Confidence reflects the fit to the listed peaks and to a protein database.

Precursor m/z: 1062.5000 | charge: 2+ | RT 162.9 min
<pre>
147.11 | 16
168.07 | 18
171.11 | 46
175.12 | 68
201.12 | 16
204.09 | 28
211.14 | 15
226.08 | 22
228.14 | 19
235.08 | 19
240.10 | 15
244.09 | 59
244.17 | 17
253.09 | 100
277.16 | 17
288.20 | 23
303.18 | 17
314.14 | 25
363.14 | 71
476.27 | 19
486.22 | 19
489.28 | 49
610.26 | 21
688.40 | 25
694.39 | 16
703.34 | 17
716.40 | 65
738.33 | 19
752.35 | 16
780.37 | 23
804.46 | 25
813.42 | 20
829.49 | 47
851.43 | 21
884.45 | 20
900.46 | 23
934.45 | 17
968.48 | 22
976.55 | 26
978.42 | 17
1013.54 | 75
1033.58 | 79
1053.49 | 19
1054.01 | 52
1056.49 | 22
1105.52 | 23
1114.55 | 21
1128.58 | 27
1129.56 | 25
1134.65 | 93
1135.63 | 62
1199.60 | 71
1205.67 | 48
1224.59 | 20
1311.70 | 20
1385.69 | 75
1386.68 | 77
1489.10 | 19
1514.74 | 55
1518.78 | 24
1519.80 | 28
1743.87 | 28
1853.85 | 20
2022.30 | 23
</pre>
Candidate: HDQGTAQWADLSSQFYLR as its M+1 isotope
Probability correct: 85%
Alternatives: anything else - 15%
Formula: C94H135N27O30 | Calculated mass: 2121.9868 Da | Cleavages seen: 10 of 17 | Protein: Ubiquitin-like modifier-activating enzyme 1 (UBA1, P22314) | Organism: Homo sapiens | Order not fixed by the main ion series: H1-D2, Q3-A6, S13-Y16
Peak labels:
<pre>
147.11 | 16 (?)
168.07 | 18 (?)
171.11 | 46 (?)
175.12 | 68 (y1)
201.12 | 16 (?)
204.09 | 28 (?)
211.14 | 15 (?)
226.08 | 22 (?)
228.14 | 19 (?)
235.08 | 19 (b2-H2O)
240.10 | 15 (?)
244.09 | 59 (?)
244.17 | 17 (?)
253.09 | 100 (b2)
277.16 | 17 (?)
288.20 | 23 (y2)
303.18 | 17 (?)
314.14 | 25 (?)
363.14 | 71 (b3-H2O)
476.27 | 19 (?)
486.22 | 19 (?)
489.28 | 49 (?)
610.26 | 21 (b6)
688.40 | 25 (?)
694.39 | 16 (?)
703.34 | 17 (?)
716.40 | 65 (?)
738.33 | 19 (b7)
752.35 | 16 (?)
780.37 | 23 (?)
804.46 | 25 (?)
813.42 | 20 (y6)
829.49 | 47 (?)
851.43 | 21 (?)
884.45 | 20 (?)
900.46 | 23 (y7)
934.45 | 17 (?)
968.48 | 22 (?)
976.55 | 26 (?)
978.42 | 17 (b9-NH3)
1013.54 | 75 (y8)
1033.58 | 79 (?)
1053.49 | 19 (precursor-NH3^2)
1054.01 | 52 (?)
1056.49 | 22 (?)
1105.52 | 23 (?)
1114.55 | 21 (?)
1128.58 | 27 (y9)
1129.56 | 25 (?)
1134.65 | 93 (?)
1135.63 | 62 (?)
1199.60 | 71 (y10)
1205.67 | 48 (?)
1224.59 | 20 (?)
1311.70 | 20 (?)
1385.69 | 75 (y11)
1386.68 | 77 (y11 13C)
1489.10 | 19 (?)
1514.74 | 55 (?)
1518.78 | 24 (?)
1519.80 | 28 (?)
1743.87 | 28 (?)
1853.85 | 20 (y16-NH3)
2022.30 | 23 (?)
</pre>

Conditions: The sample comes from Homo sapiens. Experimental condition: material: colon mucosa biopsy (sigmoid); clinical group: ulcerative colitis (non-inflamed tissue); method: nanoLC C18, Q Exactive Plus, positive DDA, label-free. MS2 fragmentation method: HCD.